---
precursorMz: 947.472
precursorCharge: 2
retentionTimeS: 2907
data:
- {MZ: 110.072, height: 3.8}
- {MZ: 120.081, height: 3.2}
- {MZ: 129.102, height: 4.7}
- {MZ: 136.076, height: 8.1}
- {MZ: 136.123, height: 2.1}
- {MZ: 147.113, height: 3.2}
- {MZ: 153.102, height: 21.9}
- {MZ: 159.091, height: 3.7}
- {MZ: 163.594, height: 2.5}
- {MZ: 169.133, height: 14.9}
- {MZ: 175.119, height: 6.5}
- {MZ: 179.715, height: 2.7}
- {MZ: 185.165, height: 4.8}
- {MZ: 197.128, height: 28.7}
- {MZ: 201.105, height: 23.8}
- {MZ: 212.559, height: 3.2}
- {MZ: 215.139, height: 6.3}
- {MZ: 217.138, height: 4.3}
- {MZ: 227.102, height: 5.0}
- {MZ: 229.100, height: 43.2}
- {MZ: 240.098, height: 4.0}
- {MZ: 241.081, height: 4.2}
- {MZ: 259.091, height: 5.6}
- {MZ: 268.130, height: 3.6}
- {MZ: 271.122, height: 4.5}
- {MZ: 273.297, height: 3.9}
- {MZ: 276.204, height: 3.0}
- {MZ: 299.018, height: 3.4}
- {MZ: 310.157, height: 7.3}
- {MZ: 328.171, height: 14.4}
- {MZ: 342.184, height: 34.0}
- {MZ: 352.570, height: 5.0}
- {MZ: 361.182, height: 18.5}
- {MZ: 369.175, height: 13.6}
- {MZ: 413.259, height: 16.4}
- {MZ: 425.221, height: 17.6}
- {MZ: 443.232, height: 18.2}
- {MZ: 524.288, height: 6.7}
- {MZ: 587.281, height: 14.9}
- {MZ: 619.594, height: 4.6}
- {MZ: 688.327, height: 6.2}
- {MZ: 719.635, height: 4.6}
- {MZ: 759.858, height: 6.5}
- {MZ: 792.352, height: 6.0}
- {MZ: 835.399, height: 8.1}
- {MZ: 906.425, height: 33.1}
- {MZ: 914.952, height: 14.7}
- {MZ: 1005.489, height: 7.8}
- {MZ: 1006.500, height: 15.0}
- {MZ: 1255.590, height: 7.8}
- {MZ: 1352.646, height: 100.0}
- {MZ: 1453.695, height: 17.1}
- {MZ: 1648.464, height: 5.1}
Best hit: GNRITPSYVAFTPEGER
Reliability: secure
Could also be: none found
Modifications: none | Chemical formula: C83H128N24O27 | Intensity explained: 47% | Source protein: Endoplasmic reticulum chaperone BiP (HSPA5, P11021) | Location: 58-74 | Species: Homo sapiens | Precursor neutral mass: 1892.929 Da | Order taken from the database: G1-R3, S7-Y8, P13-E14, G15-E16
What each peak is: imm F (120.081) | imm Y (136.076) | y1 (175.119) | int. IT-H2O (197.128) | int. IT (215.139) | int. PE (227.102) | b3-H2O (310.157) | b3 (328.171) | y3 (361.182) | b5-H2O (524.288) | y5 (587.281) | y6 (688.327) | y7 (835.399) | y8 (906.425) | y9 (1005.489) | y11 (1255.590) | y12 (1352.646) | y13 (1453.695)

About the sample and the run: The sample is from Homo sapiens. Tandem mass spectra were obtained by HCD.